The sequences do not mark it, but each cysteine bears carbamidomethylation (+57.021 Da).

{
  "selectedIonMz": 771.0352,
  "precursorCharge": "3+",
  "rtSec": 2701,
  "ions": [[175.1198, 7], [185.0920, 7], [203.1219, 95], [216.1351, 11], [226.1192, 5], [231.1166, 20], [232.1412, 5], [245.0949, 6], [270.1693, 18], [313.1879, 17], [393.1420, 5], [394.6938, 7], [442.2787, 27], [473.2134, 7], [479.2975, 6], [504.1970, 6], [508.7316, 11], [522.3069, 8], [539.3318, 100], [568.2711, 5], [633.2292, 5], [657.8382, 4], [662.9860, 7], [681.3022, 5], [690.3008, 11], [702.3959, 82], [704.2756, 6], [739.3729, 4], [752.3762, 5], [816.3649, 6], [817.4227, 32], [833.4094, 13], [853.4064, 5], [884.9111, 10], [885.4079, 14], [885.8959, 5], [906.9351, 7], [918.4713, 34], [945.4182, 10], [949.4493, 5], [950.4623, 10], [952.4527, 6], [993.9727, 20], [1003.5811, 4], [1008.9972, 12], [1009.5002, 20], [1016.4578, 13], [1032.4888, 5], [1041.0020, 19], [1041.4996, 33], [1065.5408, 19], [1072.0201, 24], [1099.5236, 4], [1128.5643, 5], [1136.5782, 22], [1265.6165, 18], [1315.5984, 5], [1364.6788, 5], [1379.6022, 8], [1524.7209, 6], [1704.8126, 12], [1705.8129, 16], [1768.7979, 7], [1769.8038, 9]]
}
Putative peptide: MVPSKPM(ox)CVEAFTDYPPLGR - 99%
Intensity explained: 75%; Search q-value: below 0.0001; Protein match: Elongation factor 1-alpha (TEF1, A0A2H3GTB6); Location: 403-422; Taxon: Gibberella zeae; Residues the ladder does not order: M1-V2, P3-K5, P6-M7, P17-L18
Interpreted peaks: y1 at 175.1198, int(PS) at 185.0920, a2 at 203.1219, int(SK) at 216.1351, b2 at 231.1166, y2 at 232.1412, int(PM(ox)) at 245.0949, y5++ at 270.1693, int(PSK) at 313.1879, y4 at 442.2787, int(PM(ox)CV) at 504.1970, y5-NH3 at 522.3069, y5 at 539.3318, y6 at 702.3959, int(PM(ox)CVEA) at 704.2756, y7 at 817.4227, y15++ at 884.9111, y15++ M+1 at 885.4079, y8 at 918.4713, y18-CH4SO++ at 1008.9972, y18-CH4SO++ M+1 at 1009.5002, y18-NH3++ at 1032.4888, y18++ at 1041.0020, y18++ M+1 at 1041.4996, y9 at 1065.5408, y10 at 1136.5782, y11 at 1265.6165, y12 at 1364.6788, y13 at 1524.7209, y15-CH4SO at 1704.8126, y15-CH4SO M+1 at 1705.8129, y15 at 1768.7979, y15 M+1 at 1769.8038

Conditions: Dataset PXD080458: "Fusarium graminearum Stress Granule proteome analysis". The analysed material came from Fusarium graminearum. Experimental condition: extract: stress granule-enriched fraction. Enzyme used for proteolysis: trypsin. Instrument for these spectra: Q Exactive.